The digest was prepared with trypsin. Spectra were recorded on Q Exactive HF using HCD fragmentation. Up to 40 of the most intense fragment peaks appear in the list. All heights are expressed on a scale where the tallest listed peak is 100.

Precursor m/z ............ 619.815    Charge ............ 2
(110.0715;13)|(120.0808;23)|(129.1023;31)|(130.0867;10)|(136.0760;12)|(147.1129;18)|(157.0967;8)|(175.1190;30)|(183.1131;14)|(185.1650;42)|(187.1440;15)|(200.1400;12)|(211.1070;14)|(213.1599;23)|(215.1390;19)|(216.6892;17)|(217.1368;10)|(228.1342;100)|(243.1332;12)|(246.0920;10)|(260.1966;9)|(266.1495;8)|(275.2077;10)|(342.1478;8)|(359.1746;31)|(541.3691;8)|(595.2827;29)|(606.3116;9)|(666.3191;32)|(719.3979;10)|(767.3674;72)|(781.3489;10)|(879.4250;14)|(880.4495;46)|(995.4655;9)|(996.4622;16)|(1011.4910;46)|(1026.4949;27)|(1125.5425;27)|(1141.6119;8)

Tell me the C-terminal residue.
R (arginine).

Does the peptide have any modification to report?
No, nothing to report.

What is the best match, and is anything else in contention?
INMLTAGYAER
Match probability: 99%
Also possible: -

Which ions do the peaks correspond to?
imm Y 136.0760 | y1 175.1190 | int. LT-CO 187.1440 | a2 200.1400 | b2-NH3 211.1070 | int. LT 215.1390 | b2 228.1342 | int. NM 246.0920 | b3-NH3 342.1478 | b3 359.1746 | y5 595.2827 | y6 666.3191 | y7 767.3674 | y8 880.4495 | y9 1011.4910 | y10 1125.5425

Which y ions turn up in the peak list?
y1, y5, y6, y7, y8, y9 and y10.

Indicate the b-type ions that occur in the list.
b2 and b3.